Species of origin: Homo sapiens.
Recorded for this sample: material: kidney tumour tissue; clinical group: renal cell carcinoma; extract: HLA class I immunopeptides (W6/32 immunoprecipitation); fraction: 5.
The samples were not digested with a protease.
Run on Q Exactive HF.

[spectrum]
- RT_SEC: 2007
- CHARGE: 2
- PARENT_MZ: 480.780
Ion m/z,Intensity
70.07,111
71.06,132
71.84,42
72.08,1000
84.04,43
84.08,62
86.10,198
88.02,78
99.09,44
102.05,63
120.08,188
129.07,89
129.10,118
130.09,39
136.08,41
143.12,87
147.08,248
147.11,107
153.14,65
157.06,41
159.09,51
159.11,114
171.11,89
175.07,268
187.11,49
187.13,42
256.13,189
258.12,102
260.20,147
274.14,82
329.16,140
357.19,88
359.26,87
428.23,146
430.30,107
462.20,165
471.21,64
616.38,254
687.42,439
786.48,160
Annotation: 72.08 (Imm-V), 84.08 (Imm-K-NH3), 86.10 (Imm-L/I), 129.10 (y_1-H2O), 130.09 (y_1-NH3), 143.12 (int(VA-CO)), 147.08 (a_2), 147.11 (y_1), 157.06 (b_2-H2O), 159.09 (Imm-W), 159.11 (int(SV-CO)), 171.11 (int(VA)), 175.07 (b_2), 187.11 (int(SV)), 256.13 (b_3-H2O), 274.14 (b_3), 616.38 (y_5), 687.42 (y_6), 786.48 (y_7)
Sequence: SSVAVALWK (95%)
Molecular formula: C45H73N11O12; Explained intensity: 64%; Backbone bonds with an ion: 4 of 8; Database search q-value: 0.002; Protein match: ATP-binding cassette sub-family C member 6 (ABCC6, O95255); Residues: 85-93; Taxon: Homo sapiens; Precursor neutral mass: 959.545 Da